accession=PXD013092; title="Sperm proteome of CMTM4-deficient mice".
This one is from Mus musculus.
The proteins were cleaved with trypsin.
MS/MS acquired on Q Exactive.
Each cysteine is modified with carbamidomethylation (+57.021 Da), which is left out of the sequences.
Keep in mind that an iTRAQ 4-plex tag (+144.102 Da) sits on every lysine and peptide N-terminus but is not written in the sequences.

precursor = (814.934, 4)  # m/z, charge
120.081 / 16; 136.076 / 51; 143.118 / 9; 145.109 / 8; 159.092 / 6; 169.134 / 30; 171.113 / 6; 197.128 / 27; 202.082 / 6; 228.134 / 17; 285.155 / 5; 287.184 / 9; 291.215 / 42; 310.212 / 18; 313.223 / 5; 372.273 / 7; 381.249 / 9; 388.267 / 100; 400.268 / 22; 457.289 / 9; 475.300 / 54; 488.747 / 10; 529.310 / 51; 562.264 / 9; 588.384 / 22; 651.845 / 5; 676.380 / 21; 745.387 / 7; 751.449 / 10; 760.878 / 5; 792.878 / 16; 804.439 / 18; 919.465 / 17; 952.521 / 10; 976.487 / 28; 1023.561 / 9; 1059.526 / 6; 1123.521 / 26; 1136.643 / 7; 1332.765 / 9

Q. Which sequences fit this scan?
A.
- AALEFQDGM(+15.99)YANLGIGIPVLASNYISPK: 0.99

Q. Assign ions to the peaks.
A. Imm-F (120.081) | Imm-Y (136.076) | LG-CO internal (143.118) | tag ion (145.109) | PV-CO internal (169.134) | LG internal (171.113) | PV internal (197.128) | SN internal (202.082) | NL internal (228.134) | NLG internal (285.155) | b2 (287.184) | y1 (291.215) | IPV internal (310.212) | a3 (372.273) | IGIP internal (381.249) | y2 (388.267) | b3 (400.268) | y3-H2O (457.289) | y3 (475.300) | b4 (529.310) | y4 (588.384) | b5 (676.380) | y5 (751.449) | b6 (804.439) | b7 (919.465) | y7 (952.521) | b8 (976.487) | y8 (1023.561) | b9-CH4SO (1059.526) | b9 (1123.521) | y9 (1136.643) | y11 (1332.765)

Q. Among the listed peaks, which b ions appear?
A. b2, b3, b4, b5, b6, b7, b8 and b9.

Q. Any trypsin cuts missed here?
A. No missed sites.

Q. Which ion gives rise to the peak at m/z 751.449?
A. The peak at m/z 751.449 comes from y5, that is, the last 5 residues (YISPK), charge 1+.

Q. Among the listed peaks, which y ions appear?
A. y1, y2, y3, y4, y5, y7, y8, y9 and y11.